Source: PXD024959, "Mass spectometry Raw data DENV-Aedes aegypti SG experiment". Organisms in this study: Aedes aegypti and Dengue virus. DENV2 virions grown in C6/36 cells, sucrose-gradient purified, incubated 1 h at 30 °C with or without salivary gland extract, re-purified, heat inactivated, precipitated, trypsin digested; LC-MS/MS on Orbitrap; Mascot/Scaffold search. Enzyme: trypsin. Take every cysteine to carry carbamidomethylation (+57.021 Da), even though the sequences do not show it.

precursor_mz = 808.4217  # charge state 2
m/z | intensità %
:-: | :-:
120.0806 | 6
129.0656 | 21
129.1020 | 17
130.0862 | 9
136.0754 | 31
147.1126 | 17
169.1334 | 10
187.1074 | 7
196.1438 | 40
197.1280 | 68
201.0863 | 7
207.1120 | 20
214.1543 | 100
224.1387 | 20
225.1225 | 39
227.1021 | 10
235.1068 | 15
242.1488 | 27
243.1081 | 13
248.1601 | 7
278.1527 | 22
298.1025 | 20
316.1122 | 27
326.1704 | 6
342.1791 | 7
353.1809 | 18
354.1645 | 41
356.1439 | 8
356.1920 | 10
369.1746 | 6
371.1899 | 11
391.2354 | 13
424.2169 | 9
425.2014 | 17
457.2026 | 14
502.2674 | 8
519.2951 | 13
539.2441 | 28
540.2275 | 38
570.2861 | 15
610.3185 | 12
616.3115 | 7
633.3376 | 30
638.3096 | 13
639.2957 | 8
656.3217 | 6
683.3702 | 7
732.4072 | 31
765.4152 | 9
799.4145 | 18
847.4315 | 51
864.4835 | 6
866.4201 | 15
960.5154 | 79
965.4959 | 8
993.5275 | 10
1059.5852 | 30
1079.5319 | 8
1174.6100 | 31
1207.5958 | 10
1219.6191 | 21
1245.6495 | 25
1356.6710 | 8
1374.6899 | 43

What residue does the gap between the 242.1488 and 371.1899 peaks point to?
A gap of 129.0411 fits glutamate (E), residue mass 129.0426.

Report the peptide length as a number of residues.
Its length is 14 residues.

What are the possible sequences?
  QIEADVLDVNQIMK - 99%

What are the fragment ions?
147.1126 (y1) | 278.1527 (y2) | 391.2354 (y3) | 519.2951 (y4) | 633.3376 (y5) | 732.4072 (y6) | 847.4315 (y7) | 424.2169 (y7^2+) | 960.5154 (y8) | 1059.5852 (y9) | 1174.6100 (y10) | 1245.6495 (y11) | 1374.6899 (y12) | 242.1488 (b2) | 371.1899 (b3) | 656.3217 (b6) | 129.1020 (y1-H2O) | 130.0862 (y1-NH3) | 502.2674 (y4-NH3) | 616.3115 (y5-NH3) | 1356.6710 (y12-H2O) | 224.1387 (b2-H2O) | 225.1225 (b2-NH3) | 353.1809 (b3-H2O) | 354.1645 (b3-NH3) | 425.2014 (b4-NH3) | 539.2441 (b5-H2O) | 540.2275 (b5-NH3) | 638.3096 (b6-H2O) | 639.2957 (b6-NH3) | 866.4201 (b8-H2O) | 965.4959 (b9-H2O) | 1079.5319 (b10-H2O) | 1207.5958 (b11-H2O) | 214.1543 (a2) | 799.4145 (precursor-H2O^2+) | 201.0863 (int. EA) | 243.1081 (int. NQ) | 298.1025 (int. EAD-H2O) | 316.1122 (int. EAD) | 342.1791 (int. VNQ) | 356.1920 (int. NQI) | 457.2026 (int. DVNQ)